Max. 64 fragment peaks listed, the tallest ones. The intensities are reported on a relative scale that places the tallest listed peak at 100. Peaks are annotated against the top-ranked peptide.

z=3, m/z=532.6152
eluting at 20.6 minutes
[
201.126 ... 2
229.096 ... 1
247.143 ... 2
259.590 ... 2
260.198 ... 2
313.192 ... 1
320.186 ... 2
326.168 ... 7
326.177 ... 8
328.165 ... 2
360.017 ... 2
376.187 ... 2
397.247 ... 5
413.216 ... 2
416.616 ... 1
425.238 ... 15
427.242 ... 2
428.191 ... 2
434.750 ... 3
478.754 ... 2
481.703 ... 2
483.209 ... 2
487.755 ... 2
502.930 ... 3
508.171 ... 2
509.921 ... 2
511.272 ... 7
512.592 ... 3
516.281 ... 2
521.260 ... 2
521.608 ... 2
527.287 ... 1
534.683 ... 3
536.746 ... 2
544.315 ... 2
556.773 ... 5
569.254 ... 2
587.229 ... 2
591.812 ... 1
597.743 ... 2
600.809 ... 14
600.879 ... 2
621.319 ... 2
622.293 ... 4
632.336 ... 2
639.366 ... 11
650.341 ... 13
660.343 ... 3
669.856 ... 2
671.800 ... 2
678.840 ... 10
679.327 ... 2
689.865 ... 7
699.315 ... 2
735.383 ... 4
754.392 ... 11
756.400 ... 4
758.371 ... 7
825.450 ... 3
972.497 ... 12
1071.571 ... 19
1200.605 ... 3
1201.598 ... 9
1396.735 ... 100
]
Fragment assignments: y5 (511.272); y6 +K (639.366); y6^2 (320.186); y7 +D (754.392); y8^2 +A (413.216); y9 +F (972.497); y10 +V (1071.571); y11 +E (1200.605); y11^2 (600.809); y12^2 +V (650.341); y13 +P (1396.735); y10-18^2 (527.287); y13-18^2 (689.865); internal VF (247.143); internal PVE (326.168); internal EVF (376.187); internal PVEV (425.238)
Rank 1: AQPVEVFADKGAHAR
Match confidence: 99%
Calculated mass: 1594.8216 Da
Protein: Glutathione synthetase (gshB, Q9ABS9)
Protein's organism: Caulobacter vibrioides
Neutral mass: 1594.824 Da

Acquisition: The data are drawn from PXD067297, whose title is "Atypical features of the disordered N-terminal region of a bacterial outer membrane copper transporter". Species sampled: Caulobacter vibrioides NA1000. Sample conditions: strain: NA1000; medium: PYE. The peptides result from digestion with trypsin. For these measurements the instrument was timsTOF Pro.